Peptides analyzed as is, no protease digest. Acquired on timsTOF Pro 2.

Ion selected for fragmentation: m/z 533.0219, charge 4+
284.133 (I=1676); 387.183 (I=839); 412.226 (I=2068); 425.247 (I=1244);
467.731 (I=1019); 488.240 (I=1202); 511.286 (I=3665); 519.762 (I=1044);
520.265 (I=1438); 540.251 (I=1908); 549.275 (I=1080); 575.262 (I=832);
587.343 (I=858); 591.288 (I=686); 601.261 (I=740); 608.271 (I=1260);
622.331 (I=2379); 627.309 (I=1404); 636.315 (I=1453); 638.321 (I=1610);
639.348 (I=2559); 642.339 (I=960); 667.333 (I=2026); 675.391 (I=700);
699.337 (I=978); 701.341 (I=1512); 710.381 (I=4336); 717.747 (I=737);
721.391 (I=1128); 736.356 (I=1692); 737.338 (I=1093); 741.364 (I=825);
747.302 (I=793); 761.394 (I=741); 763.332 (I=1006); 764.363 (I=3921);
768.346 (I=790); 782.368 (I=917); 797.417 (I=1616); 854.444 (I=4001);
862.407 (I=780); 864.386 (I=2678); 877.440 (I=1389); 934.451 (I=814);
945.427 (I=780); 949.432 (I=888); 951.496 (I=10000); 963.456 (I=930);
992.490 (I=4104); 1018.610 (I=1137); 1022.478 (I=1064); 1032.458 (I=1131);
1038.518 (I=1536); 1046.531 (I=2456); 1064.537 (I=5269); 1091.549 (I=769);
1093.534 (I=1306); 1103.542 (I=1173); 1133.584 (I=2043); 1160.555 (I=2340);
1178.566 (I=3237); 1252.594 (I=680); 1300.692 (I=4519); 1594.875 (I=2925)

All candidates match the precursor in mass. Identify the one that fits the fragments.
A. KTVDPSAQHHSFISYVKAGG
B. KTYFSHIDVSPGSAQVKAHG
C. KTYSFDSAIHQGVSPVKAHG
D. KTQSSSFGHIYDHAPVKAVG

Option B.

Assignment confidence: almost certain, 99%
Fragment assignments: 284.133 [y3] | 412.226 [y4] | 467.731 [y10-NH3(2+)] | 488.240 [b8-NH3(2+)] | 511.286 [y5] | 519.762 [y11(2+)] | 540.251 [b15(3+)] | 622.331 [y6-NH3] | 627.309 [b5] | 638.321 [b11(2+)] | 639.348 [y6] | 701.341 [b13-H2O(2+)] | 710.381 [y7] | 737.338 [b14-NH3(2+)] | 764.363 [b6] | 797.417 [y8] | 854.444 [y9] | 877.440 [b7] | 934.451 [y10-NH3] | 951.496 [y10] | 992.490 [b8] | 1038.518 [y11] | 1091.549 [b9] | 1160.555 [b10-H2O] | 1178.566 [b10] | 1252.594 [y13]